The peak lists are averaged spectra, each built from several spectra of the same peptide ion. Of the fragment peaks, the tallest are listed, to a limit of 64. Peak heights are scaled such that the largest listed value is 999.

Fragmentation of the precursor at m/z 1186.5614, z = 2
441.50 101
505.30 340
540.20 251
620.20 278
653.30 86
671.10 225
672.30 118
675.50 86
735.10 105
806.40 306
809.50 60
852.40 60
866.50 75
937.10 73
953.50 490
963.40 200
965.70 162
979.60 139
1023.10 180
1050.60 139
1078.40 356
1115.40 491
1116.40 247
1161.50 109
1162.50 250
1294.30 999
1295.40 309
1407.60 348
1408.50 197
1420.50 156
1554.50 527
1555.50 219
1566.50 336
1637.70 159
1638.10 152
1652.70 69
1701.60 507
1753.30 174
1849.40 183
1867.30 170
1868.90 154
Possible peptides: {"VDLPVFFFIDPEFADDPNM(+15.99)K": "99%"}
Calculated monoisotopic mass: 2371.1082 Da
Fragment assignments:
505.30 y_4
620.20 y_5
735.10 y_6
806.40 y_7
953.50 y_8
1294.30 y_11
1407.60 y_12
1554.50 y_13
1701.60 y_14
1023.10 y_17++
671.10 b_6
1078.40 b_9
1566.50 b_13
1637.70 b_14
1161.50 y_10-H2O
1162.50 y_10-NH3
653.30 b_6-H2O
1050.60 a_9
1295.40 y_11 13C
1408.50 y_12 13C
1555.50 y_13 13C

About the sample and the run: The sample comes from Schizosaccharomyces pombe. Fragmentation technique: CID. Fragment m/z values are accurate only to about 0.5.